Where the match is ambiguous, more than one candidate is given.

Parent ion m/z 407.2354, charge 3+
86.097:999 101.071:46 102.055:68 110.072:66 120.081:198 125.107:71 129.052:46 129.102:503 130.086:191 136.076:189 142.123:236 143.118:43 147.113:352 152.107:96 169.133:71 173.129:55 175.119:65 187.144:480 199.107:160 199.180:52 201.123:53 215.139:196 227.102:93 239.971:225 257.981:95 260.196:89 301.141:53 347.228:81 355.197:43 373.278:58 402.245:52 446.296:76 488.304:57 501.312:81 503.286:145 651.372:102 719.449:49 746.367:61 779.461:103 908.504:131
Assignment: LTPEKYDLLK - almost certain
Order not fixed by the main ion series: L1-T2
Labelled peaks: 147.11 -> y1 | 260.20 -> y2 | 373.28 -> y3 | 187.14 -> y3++ | 488.30 -> y4 | 651.37 -> y5 | 779.46 -> y6 | 908.50 -> y7 | 503.29 -> y8++ | 215.14 -> b2 | 129.10 -> y1-H2O | 130.09 -> y1-NH3 | 199.11 -> int. TP | 227.10 -> int. PE | 355.20 -> int. PEK | 746.37 -> int. PEKYDL | 86.10 -> L/I immonium | 102.06 -> E immonium | 136.08 -> Y immonium

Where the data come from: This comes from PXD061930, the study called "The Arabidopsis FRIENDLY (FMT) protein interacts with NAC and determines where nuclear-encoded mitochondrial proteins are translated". The sample originates from Arabidopsis thaliana. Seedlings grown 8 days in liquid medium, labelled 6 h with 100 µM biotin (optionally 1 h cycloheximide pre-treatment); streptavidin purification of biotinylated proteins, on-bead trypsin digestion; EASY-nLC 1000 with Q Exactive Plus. Experimental condition: material: seedlings; time: 8 days growth, 6 h biotin labelling; medium: liquid medium; extract: streptavidin-purified biotinylated proteins, on-bead trypsin digest. The protease here was trypsin. Instrument for these spectra: Q Exactive Plus.